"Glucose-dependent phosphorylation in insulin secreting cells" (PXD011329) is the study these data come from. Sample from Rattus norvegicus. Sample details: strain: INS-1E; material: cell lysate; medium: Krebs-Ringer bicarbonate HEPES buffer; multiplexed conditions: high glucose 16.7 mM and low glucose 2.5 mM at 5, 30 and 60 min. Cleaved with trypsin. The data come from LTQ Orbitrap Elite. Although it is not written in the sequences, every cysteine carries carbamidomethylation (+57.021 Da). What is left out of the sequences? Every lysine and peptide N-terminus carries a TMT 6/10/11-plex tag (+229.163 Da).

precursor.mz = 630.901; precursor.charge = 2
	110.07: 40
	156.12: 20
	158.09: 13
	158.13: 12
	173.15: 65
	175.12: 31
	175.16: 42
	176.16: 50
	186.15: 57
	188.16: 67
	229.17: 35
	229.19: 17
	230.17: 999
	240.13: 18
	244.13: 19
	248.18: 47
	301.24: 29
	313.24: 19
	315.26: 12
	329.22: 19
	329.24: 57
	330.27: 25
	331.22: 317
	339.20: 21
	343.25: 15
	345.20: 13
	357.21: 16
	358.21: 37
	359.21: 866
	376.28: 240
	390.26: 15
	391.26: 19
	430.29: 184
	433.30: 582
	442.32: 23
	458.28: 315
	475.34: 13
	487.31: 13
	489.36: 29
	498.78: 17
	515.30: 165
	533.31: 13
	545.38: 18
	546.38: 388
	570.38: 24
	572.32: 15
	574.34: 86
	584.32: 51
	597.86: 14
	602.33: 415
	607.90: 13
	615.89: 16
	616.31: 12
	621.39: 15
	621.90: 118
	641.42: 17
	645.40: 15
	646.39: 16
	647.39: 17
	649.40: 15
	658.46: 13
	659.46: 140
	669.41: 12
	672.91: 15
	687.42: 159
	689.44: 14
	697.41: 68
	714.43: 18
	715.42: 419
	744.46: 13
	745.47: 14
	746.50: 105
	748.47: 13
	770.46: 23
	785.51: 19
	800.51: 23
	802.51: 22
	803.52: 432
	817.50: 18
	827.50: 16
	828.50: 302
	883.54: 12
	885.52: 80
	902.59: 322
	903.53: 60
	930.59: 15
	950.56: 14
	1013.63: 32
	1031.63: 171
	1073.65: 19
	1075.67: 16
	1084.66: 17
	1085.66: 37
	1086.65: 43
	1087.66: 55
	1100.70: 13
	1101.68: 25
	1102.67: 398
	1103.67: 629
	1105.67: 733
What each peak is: 376.28: y1 | 433.30: y2 | 546.38: y3 | 659.46: y4 | 746.50: y5 | 803.52: y6 | 902.59: y7 | 359.21: b1 | 458.28: b2 | 515.30: b3 | 602.33: b4 | 715.42: b5 | 828.50: b6 | 885.52: b7 | 785.51: y6-H2O | 584.32: b4-H2O | 697.41: b5-H2O | 331.22: a1 | 430.29: a2 | 487.31: a3 | 574.34: a4 | 687.42: a5 | 800.51: a6 | 621.90: p-H2O^2 | 244.13: internal VGS | 357.21: internal VGSI | 230.17: tag ion
Best match: EVGSIIGK (confidence 0.99)
Formula: C51[13C]8H103N11[15N]2O16
Monoisotopic mass: 1259.7855 Da
Intensity explained: 66%
Bonds covered: 7 of 7
Stretches of unproven order: none